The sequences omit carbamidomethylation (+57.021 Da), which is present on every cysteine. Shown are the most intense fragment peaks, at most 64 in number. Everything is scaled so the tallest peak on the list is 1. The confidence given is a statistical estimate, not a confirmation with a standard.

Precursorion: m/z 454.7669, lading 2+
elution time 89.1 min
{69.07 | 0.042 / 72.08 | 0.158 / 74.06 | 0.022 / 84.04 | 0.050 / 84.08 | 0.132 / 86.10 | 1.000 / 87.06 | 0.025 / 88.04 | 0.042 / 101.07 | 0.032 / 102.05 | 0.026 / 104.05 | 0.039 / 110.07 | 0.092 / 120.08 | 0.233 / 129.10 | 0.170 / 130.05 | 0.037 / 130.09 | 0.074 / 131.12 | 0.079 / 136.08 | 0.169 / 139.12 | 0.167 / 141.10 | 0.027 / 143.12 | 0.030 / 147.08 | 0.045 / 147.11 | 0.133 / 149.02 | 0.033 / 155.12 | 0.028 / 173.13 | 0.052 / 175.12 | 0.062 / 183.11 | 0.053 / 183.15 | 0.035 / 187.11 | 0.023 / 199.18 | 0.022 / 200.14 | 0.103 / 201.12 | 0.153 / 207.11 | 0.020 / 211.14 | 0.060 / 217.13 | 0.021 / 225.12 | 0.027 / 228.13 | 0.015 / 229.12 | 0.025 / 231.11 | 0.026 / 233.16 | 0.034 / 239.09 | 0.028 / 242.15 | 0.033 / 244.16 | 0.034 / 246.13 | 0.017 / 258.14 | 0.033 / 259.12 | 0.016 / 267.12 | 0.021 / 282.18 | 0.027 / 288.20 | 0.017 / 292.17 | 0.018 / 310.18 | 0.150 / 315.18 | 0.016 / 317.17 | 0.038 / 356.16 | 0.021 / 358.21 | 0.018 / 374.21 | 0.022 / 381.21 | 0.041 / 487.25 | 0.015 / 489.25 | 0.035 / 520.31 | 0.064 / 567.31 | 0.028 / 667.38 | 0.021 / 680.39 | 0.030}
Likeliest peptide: IQFPLYK
Chance of being right: 0.95
Modifications: none
Calculated mass: 907.5167 Da
Precursor mass error: +2.8 ppm
Backbone bonds with an ion: 4 of 6
Organism: Schistosoma mansoni
Interpreted peaks:
immonium L/I 86.10
immonium F 120.08
y1-H2O 129.10
immonium Y 136.08
y2 310.18
y1 147.11
immonium K-NH3 84.08
y1-NH3 130.09
y4 520.31
int(PL) 211.14
immonium Q-NH3 84.04
int(PL-CO) 183.15
b2 242.15
immonium Q 101.07
b2-NH3 225.12
int(PLY) 374.21
y5 667.38
int(FPL) 358.21
y2-H2O 292.17

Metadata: The sample comes from Schistosoma mansoni. Sample conditions: material: male posterior third (back end); time: adult, 45 days after mouse infection; sex: male. Digestion protease: trypsin.